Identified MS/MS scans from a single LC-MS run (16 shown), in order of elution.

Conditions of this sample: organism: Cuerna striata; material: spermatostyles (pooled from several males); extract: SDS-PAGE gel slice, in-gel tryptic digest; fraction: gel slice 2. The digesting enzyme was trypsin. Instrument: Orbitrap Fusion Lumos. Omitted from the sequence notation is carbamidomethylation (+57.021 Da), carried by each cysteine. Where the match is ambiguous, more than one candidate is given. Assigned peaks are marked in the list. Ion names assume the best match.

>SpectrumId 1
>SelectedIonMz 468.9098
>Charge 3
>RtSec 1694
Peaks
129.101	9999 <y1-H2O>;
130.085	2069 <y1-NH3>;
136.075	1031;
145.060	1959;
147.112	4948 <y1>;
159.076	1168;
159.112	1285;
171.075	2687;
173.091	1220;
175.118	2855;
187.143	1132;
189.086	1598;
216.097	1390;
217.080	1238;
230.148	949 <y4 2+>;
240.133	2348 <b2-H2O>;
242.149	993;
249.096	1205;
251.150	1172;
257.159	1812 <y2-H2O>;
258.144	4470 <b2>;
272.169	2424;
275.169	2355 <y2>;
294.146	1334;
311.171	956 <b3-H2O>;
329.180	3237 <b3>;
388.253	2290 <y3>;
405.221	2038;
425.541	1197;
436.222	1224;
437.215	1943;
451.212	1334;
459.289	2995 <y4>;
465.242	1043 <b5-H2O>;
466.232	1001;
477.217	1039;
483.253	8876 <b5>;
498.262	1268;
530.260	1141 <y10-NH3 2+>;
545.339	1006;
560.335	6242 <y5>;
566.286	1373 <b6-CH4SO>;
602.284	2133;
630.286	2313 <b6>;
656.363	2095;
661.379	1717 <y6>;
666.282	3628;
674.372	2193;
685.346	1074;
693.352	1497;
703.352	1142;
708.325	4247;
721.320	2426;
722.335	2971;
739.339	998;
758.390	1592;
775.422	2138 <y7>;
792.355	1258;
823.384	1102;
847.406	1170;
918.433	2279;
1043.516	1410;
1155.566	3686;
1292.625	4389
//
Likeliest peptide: KEAPGM[Oxidation]NTTALQK
Confidence in the match: 99%

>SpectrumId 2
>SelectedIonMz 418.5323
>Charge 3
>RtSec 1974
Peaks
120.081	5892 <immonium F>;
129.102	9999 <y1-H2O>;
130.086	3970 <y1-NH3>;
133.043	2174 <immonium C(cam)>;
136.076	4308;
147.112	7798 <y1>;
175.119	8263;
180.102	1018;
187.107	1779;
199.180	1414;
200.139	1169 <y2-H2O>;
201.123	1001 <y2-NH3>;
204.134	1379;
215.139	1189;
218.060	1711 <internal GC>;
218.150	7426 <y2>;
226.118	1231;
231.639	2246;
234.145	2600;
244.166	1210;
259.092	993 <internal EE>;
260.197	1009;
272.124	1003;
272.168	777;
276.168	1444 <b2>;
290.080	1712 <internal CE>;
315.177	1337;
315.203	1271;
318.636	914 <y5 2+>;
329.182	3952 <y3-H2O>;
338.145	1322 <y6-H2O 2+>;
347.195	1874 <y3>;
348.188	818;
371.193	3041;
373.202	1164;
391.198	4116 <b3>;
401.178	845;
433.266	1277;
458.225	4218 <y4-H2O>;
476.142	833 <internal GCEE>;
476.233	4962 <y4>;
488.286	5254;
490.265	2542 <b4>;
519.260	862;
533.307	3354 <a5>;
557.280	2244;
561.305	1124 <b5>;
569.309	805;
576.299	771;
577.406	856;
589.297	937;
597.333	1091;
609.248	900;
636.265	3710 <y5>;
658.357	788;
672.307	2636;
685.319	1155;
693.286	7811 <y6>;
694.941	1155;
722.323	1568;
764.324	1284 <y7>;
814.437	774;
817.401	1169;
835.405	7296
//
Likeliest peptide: FKDVAGCEEAK
Confidence in the match: 99%

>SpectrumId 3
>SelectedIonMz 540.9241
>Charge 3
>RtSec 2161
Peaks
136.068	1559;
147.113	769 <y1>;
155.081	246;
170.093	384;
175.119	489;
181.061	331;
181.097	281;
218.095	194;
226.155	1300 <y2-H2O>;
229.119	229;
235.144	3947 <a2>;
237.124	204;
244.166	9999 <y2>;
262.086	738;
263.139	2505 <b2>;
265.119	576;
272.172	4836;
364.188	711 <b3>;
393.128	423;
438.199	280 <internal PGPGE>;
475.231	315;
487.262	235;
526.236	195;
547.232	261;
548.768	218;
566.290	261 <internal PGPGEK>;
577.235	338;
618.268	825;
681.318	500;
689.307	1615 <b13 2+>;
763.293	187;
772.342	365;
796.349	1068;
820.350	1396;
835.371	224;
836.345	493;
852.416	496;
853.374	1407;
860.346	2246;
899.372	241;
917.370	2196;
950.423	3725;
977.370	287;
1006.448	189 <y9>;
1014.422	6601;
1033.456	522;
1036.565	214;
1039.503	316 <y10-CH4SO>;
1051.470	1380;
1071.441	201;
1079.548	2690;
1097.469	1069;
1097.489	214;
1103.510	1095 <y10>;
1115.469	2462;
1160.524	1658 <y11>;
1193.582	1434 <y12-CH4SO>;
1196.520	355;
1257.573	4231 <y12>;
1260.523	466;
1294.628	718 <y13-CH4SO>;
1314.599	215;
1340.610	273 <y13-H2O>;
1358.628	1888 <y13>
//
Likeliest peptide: VYTPGPGEKDM[Oxidation]ADPK
Confidence in the match: 99%

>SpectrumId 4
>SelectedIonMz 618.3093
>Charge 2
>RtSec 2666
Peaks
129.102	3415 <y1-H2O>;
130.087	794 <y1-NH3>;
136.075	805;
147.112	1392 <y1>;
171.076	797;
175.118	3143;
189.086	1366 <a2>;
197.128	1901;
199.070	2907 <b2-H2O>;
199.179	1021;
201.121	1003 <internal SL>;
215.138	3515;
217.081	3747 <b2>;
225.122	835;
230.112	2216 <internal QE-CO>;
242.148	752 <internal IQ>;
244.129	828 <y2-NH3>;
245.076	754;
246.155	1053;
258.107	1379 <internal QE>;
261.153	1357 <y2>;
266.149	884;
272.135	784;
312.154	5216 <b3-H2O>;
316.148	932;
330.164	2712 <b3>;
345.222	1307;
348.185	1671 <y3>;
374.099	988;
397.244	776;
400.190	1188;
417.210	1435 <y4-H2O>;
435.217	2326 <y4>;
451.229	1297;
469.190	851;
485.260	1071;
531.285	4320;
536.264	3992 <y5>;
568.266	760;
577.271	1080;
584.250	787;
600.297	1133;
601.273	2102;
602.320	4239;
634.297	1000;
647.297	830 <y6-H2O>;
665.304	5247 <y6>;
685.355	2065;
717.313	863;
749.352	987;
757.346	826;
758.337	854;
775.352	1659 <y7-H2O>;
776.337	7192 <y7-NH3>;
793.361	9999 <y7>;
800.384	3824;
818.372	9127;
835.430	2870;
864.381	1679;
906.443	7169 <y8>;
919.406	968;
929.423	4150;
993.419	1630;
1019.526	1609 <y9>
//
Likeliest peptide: ESLIQETSSNK
Confidence in the match: 99%
Probable co-eluting peptide: ELEDM[Oxidation]AGEVAR (2+, m/z 618.28): y1 175.12, y2 246.16, y3 345.22, y5 531.29, y6 602.32, y7 749.35, y8 864.38, y9 993.42

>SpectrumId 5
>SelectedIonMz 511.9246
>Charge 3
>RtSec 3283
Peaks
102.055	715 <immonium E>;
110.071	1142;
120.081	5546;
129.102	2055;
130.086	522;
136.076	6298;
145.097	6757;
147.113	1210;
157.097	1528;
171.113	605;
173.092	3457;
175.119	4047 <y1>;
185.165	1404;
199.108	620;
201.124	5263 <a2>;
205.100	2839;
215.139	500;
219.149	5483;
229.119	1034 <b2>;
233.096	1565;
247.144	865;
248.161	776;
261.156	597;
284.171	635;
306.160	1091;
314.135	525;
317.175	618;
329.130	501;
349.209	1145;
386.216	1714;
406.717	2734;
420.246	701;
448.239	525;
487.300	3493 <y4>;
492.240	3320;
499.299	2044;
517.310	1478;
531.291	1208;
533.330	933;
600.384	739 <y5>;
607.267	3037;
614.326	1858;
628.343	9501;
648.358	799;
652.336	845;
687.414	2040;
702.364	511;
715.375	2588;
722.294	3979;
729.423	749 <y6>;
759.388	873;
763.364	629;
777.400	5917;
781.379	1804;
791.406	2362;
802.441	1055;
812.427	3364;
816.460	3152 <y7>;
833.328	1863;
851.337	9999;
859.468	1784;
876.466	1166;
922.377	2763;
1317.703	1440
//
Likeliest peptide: DLEM[Oxidation]NVSELPSKR
Confidence in the match: 90%
Probable co-eluting peptide: TAEDDWMR (2+, m/z 512.21): b2 173.09, y2 306.16, y3 492.24, y4 607.27, y5 722.29, y6 851.34, y7 922.38

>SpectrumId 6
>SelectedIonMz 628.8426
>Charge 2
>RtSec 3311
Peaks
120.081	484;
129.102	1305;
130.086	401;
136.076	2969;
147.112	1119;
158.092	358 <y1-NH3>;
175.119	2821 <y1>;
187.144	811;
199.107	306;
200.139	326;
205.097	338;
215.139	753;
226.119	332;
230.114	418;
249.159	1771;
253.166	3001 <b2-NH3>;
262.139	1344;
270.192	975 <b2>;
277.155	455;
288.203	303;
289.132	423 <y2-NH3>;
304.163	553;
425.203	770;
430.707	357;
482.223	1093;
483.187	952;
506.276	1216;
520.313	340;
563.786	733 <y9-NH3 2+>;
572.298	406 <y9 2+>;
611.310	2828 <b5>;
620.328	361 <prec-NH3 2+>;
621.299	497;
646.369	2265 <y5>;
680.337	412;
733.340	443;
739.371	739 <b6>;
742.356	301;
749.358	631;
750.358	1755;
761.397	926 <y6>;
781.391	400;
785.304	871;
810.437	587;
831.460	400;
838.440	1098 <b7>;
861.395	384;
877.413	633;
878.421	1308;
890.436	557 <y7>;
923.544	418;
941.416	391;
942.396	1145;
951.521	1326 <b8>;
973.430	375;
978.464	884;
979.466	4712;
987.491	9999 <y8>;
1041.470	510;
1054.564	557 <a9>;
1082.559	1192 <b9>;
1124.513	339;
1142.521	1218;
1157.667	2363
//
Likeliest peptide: LRPEDQVLMR
Confidence in the match: 99%

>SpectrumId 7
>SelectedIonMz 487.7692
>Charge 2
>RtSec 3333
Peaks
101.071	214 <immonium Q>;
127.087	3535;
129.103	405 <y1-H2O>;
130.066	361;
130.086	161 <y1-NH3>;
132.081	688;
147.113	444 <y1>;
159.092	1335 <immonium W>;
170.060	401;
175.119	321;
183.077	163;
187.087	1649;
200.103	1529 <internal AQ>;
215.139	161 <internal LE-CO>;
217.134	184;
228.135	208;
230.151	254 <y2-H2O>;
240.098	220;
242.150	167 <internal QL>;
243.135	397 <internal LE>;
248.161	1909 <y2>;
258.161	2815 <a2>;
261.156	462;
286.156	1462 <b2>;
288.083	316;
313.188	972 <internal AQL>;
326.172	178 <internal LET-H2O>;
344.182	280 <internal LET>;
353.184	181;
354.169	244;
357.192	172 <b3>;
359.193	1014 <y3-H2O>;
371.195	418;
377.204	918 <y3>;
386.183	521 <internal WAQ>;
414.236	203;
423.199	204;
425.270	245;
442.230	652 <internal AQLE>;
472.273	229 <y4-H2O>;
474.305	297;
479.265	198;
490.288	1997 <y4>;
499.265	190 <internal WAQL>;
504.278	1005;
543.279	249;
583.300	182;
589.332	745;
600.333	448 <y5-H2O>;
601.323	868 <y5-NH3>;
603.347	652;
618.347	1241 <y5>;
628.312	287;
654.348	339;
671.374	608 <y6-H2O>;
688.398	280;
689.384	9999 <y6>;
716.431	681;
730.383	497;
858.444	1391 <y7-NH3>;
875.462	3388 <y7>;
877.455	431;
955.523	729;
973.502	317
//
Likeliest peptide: VWAQLETK
Confidence in the match: 99%
Probable co-eluting peptide: QELVSLER (2+, m/z 487.27): y1 175.12, b3 371.20, y4 504.28, y5 603.35, y6 716.43

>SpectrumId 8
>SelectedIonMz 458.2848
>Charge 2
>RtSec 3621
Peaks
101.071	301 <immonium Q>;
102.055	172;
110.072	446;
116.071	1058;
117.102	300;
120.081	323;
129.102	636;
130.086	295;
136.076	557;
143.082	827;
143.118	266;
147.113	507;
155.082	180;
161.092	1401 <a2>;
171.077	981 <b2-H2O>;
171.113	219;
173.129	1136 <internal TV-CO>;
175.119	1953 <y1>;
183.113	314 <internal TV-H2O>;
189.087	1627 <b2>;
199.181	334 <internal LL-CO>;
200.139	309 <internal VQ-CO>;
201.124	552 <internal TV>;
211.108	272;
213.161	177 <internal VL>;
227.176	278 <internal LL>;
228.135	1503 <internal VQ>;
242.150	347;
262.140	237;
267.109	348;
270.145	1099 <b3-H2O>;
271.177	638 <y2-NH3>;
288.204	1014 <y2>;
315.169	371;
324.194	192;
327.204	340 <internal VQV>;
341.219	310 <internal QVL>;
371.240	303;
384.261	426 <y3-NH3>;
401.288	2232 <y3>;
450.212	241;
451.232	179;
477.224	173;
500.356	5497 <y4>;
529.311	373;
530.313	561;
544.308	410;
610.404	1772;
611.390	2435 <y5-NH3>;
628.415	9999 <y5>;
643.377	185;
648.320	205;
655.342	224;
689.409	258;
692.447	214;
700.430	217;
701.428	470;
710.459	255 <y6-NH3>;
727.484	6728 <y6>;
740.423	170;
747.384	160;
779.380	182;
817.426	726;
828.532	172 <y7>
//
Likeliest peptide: STVQVLLR
Confidence in the match: 99%

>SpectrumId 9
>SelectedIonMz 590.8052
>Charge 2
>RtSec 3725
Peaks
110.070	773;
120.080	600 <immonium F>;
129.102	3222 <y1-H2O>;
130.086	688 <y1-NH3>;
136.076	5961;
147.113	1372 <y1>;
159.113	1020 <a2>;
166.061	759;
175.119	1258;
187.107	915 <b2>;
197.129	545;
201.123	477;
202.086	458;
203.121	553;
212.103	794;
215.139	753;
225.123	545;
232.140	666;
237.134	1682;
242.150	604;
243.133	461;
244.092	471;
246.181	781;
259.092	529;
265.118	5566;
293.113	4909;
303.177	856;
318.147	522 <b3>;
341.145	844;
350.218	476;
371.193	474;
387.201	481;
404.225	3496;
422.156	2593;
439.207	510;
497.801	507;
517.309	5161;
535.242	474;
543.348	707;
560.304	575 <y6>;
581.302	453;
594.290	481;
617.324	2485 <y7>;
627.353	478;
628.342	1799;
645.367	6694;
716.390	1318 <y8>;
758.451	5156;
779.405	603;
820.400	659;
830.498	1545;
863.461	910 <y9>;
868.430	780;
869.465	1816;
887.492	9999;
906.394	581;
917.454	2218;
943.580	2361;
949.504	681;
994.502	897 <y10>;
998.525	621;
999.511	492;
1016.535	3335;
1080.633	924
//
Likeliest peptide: SVMFVGPTGTGK
Confidence in the match: 90%
Probable co-eluting peptide: YEELQITAGR (2+, m/z 590.30): y1 175.12, y2 232.14, b2 293.11, y3 303.18, y4 404.23, b3 422.16, y5 517.31, b4 535.24, y6 645.37, y7 758.45, y8 887.49, y9 1016.54

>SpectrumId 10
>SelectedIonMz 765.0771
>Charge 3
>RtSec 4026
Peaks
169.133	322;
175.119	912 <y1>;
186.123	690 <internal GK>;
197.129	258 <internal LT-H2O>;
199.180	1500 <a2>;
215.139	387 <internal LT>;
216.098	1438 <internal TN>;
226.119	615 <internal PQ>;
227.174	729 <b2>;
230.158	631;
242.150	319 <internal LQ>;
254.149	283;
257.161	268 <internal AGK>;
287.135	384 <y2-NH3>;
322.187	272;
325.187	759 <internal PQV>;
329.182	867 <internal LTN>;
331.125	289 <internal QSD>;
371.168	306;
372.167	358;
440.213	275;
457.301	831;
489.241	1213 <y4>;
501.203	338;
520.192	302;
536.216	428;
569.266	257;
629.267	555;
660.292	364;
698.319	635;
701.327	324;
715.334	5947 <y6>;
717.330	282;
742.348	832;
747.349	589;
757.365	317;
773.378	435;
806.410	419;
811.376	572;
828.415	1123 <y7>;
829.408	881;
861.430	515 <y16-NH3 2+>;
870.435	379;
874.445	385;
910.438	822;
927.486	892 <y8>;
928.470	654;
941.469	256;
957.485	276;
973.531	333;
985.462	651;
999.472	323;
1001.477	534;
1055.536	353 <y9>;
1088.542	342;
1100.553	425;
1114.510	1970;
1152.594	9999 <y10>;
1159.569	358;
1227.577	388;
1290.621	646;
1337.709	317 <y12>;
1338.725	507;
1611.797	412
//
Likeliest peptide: LLTNLQSDAGKPQVIPEGQER
Confidence in the match: 90%

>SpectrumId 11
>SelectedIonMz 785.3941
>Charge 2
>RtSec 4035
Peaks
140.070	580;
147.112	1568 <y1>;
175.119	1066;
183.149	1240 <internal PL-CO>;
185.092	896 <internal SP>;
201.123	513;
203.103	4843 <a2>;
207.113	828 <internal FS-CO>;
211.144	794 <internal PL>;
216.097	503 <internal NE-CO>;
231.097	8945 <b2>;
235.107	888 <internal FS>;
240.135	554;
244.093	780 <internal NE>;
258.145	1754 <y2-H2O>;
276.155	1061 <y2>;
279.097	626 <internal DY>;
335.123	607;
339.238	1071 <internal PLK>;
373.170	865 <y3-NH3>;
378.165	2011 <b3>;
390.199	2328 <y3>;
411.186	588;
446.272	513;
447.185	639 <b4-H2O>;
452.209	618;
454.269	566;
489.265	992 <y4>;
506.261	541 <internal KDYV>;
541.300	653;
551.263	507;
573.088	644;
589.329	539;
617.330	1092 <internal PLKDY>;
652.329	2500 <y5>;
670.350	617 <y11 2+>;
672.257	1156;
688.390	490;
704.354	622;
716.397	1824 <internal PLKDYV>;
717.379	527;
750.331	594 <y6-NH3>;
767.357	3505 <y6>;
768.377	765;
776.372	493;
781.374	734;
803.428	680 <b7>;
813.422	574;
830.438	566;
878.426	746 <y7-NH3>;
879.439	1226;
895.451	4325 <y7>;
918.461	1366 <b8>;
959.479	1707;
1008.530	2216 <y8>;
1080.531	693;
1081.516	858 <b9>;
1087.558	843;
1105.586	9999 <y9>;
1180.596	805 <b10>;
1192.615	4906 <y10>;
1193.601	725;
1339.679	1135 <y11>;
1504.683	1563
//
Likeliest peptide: TEFSPLKDYVNEK
Confidence in the match: 99%

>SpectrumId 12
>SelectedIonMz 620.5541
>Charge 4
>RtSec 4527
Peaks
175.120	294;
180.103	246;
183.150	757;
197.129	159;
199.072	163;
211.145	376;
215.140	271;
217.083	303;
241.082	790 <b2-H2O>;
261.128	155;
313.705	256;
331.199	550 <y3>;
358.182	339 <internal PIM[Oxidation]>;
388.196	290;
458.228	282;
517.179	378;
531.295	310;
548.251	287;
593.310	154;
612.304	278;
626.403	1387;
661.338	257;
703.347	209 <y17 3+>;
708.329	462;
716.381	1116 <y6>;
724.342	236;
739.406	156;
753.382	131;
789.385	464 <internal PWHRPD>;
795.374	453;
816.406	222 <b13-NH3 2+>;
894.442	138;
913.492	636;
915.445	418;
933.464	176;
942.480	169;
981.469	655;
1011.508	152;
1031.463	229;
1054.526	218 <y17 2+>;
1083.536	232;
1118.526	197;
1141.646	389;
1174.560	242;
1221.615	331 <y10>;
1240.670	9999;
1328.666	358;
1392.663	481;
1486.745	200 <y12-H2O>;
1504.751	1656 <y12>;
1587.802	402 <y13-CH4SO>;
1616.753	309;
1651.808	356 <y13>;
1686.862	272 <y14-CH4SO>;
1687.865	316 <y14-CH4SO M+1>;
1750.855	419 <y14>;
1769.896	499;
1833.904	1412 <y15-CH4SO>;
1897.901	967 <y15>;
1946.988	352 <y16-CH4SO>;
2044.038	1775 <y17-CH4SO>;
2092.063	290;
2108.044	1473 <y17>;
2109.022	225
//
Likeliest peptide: [Acetyl]-SEIPIM[Oxidation]VM[Oxidation]PWHRPDPCKPSK
Confidence in the match: 90%

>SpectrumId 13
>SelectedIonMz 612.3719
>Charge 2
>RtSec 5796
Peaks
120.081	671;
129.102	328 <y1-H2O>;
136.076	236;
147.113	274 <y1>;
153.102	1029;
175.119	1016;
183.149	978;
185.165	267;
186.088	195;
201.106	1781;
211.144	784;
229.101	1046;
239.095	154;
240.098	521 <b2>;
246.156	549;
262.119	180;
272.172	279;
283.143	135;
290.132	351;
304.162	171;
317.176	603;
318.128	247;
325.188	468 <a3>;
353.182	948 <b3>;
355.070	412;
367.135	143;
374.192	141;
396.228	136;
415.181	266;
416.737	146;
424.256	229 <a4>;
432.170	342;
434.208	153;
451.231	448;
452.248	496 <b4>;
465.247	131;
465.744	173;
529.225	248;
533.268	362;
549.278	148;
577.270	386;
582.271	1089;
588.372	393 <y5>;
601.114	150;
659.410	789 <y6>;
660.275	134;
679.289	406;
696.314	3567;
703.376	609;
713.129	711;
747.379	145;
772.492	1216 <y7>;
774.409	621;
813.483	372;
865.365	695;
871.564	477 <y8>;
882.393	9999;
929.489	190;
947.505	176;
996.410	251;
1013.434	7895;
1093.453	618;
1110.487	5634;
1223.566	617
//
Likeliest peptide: [Gln->pyro-Glu]-QQIVLATQLVK
Confidence in the match: 90%
Probable co-eluting peptide: LPMWNMFER (2+, m/z 612.29): y1 175.12, b2 211.14, y2 304.16, y3 451.23, y4 582.27, y5 696.31, y6 882.39, y7 1013.43, y8 1110.49

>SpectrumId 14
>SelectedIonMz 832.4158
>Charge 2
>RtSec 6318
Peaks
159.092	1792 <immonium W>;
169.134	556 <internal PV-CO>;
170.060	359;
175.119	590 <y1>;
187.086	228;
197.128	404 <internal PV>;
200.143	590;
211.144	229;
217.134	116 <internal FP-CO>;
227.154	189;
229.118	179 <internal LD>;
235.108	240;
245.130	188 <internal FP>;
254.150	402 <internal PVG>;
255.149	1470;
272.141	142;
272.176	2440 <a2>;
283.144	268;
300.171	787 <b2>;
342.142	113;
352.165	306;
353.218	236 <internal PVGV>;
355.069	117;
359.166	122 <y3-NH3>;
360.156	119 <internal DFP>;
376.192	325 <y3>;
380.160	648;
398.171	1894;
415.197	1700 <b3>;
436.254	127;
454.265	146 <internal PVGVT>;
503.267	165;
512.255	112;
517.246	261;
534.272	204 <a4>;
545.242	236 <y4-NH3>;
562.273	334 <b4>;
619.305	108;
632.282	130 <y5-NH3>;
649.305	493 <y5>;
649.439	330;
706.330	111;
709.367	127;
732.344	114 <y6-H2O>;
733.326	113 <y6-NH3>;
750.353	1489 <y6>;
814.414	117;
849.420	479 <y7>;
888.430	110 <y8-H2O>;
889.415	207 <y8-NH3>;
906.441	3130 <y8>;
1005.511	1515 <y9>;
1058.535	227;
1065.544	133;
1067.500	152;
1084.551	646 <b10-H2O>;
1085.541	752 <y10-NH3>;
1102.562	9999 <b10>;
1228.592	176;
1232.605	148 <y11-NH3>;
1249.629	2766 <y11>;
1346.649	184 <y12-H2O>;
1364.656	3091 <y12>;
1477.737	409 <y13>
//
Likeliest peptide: WLDFPVGVTSWSNR
Confidence in the match: 99%

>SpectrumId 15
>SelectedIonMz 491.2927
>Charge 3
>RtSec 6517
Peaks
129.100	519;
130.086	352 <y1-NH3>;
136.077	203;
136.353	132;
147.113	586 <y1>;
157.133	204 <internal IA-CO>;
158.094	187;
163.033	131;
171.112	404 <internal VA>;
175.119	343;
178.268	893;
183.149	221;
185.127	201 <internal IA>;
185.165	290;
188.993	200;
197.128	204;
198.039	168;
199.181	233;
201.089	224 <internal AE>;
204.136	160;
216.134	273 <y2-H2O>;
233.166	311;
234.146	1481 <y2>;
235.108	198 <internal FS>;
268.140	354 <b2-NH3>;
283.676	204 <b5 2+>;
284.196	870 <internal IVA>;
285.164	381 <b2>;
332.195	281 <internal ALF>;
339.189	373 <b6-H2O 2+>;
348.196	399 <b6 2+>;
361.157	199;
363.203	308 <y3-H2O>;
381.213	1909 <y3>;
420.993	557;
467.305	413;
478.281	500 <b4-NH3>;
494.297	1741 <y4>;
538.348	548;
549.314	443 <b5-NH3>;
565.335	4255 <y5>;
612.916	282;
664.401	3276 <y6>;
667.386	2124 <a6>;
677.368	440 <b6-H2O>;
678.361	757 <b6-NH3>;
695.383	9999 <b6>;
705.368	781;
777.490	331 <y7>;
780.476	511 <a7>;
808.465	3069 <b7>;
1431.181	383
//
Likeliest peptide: QRPIAEIVALFSK
Confidence in the match: 99%

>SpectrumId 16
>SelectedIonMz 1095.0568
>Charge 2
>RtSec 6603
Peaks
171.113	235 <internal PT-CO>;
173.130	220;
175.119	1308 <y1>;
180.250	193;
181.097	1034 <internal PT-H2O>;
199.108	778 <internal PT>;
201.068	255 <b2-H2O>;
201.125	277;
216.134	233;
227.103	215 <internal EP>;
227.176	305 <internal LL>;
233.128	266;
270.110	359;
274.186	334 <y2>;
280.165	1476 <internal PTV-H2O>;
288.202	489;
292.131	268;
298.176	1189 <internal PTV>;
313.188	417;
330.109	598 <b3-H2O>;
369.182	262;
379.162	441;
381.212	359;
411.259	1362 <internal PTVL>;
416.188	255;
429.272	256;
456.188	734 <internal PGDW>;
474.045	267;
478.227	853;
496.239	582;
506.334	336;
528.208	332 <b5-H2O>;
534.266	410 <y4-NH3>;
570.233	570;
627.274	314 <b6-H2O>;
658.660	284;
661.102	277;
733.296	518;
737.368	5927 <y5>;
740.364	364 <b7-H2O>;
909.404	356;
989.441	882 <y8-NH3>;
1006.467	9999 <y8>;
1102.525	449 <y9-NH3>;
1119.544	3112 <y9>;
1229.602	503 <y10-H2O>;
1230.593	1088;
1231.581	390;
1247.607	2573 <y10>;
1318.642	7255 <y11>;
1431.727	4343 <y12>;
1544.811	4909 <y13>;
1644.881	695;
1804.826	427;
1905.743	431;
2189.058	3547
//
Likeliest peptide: MSEPTVLLAQLPGDWNYVR
Confidence in the match: 99%